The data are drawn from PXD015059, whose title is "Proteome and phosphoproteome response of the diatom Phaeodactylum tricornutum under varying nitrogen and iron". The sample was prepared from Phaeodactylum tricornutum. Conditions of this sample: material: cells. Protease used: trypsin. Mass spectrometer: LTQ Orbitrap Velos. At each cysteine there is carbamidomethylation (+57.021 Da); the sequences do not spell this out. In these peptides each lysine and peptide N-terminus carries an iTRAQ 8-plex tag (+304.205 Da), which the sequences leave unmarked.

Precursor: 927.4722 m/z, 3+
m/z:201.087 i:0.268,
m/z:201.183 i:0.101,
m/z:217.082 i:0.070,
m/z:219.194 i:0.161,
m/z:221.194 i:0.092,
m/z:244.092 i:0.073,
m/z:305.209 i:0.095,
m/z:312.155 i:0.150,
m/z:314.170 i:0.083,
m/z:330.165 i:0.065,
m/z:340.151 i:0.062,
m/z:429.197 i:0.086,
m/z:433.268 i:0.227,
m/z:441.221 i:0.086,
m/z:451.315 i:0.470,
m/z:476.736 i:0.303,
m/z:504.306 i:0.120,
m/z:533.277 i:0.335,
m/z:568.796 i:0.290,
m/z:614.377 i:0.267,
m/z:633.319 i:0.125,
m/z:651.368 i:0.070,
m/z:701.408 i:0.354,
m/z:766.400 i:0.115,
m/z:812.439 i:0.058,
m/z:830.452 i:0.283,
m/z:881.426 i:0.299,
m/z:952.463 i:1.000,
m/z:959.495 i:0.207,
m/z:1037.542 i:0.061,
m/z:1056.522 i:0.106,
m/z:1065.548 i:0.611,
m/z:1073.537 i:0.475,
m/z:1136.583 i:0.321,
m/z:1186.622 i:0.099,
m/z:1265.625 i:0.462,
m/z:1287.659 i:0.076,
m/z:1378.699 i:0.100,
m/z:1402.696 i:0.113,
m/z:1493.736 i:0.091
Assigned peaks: 201.087 = int. AE, 217.082 = int. DT, 244.092 = int. NE, 305.209 = cleaved tag, 312.155 = int. LDT-H2O, 314.170 = int. IAE, 330.165 = int. LDT, 429.197 = int. AELD, 433.268 = b1, 451.315 = y1, 504.306 = b2, 614.377 = y2, 651.368 = b3, 701.408 = y3, 766.400 = b4, 812.439 = y4-H2O, 830.452 = y4, 881.426 = b5, 952.463 = b6, 959.495 = y5, 1065.548 = b7, 1073.537 = y6, 1136.583 = b8, 1186.622 = y7, 1265.625 = b9, 1287.659 = y8, 1378.699 = b10, 1402.696 = y9, 1493.736 = b11
Shortlist:
1. QAFDDAIAELDTLNEESYK 0.99
Monoisotopic mass: 2779.4013 Da
Precursor error: -2.4 ppm
Explained intensity: 80%
Bond coverage: 18 of 18
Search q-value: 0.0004
Protein match: 14-3-3-like protein (PHATRDRAFT_5651, B7G5Y2)
Organism: Phaeodactylum tricornutum
Order taken from the database: none